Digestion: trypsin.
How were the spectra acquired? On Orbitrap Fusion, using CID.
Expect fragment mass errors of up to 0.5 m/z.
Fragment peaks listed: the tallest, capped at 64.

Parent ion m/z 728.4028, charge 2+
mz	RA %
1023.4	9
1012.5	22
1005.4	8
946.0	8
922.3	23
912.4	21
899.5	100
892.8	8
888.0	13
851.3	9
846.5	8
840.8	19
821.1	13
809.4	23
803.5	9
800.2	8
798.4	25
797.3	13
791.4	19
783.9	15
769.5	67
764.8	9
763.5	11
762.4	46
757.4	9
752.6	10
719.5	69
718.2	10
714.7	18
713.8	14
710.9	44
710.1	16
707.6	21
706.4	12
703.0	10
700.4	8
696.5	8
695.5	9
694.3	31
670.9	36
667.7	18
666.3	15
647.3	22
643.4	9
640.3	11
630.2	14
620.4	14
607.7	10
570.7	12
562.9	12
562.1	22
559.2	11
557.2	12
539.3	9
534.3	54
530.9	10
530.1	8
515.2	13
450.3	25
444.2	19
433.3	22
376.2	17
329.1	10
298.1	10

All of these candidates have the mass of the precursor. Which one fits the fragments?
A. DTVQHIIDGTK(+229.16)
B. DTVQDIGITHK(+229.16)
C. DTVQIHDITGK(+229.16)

Candidate C: DTVQIHDITGK(+229.16).

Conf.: 0.99
Assigned peaks: y6 = 899.5, precursor-H2O^2 = 719.5, y3 = 534.3, y5 = 762.4, y10^2 = 670.9, b6 = 694.3, y6^2 = 450.3, b8 = 922.3, b7 = 809.4, y2 = 433.3, y4 = 647.3, y7 = 1012.5, b4 = 444.2, b7-H2O = 791.4, y1 = 376.2, y9^2 = 620.4, b5 = 557.2, y5 M+1 = 763.5, b3-H2O = 298.1, b5-H2O = 539.3, b9 = 1023.4, b9-H2O = 1005.4